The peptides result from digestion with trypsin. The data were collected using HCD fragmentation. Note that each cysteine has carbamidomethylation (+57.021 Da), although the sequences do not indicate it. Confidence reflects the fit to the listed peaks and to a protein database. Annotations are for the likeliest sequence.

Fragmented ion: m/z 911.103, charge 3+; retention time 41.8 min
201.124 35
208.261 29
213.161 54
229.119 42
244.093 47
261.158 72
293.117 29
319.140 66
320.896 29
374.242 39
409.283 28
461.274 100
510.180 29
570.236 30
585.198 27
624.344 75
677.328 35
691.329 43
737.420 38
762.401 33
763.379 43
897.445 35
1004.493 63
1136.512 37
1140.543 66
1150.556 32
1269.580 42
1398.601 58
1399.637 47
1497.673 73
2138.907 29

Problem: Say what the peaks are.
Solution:
  261.158 y2 +NK
  374.242 y3 +L
  461.274 y4 +S
  624.344 y5 +Y
  737.420 y6 +L
  897.445 y7 +C
  1140.543 y9 +NE
  1269.580 y10 +E
  1398.601 y11 +E
  1497.673 y12 +V
  213.161 b2 +LV
  691.329 b6
  1004.493 b9 +VVD
  201.124 int(SL)
  229.119 int(EV)
  244.093 int(EN)

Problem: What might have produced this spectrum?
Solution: LVYEGEVVDMVVEENECLYSLNK
Match confidence: 99%
Runners-up: none

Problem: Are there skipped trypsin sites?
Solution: None present.

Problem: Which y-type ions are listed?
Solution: y2, y3, y4, y5, y6, y7, y9, y10, y11 and y12.

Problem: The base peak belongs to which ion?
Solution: m/z: 461.274 | Ion: y4 | Description: the last 4 residues (SLNK), charge 1+